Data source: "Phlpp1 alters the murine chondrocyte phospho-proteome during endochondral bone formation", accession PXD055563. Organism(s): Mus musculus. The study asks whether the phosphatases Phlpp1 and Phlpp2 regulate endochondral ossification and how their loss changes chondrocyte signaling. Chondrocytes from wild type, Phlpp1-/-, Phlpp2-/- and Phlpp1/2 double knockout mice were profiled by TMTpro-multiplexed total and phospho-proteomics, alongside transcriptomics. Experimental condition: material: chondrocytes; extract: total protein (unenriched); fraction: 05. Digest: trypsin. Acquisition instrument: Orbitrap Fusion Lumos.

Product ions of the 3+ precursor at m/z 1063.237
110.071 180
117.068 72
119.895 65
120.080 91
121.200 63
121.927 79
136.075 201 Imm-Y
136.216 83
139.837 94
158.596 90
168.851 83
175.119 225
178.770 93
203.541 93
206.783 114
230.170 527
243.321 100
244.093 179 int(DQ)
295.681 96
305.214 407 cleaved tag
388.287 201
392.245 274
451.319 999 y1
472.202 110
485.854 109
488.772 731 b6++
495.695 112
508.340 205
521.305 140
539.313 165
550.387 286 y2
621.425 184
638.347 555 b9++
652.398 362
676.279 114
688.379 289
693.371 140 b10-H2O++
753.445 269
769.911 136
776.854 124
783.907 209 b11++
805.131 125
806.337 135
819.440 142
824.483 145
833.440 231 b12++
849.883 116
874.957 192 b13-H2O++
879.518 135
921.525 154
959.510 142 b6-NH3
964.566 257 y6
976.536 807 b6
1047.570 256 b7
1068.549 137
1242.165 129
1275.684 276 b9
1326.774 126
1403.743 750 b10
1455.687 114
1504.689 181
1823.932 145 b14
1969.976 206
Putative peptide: (tmtpro)-RAEISN(deam)AIDQYVTGTIGEGEDLVK(tmtpro), highly likely
PTMs: a TMTpro tag on the N-terminus, deamidation on N6 and a TMTpro tag on K24 | Formula: C126[13C]14H229N31[15N]4O48 | Bonds covered: 10 of 23 | Source protein: Bifunctional purine biosynthesis protein ATIC (Atic, Q9CWJ9) | Measured neutral mass: 3186.689 Da | Order taken from the database: R1-N6, I8-D9, T13-G14, T15-E18, G19-L22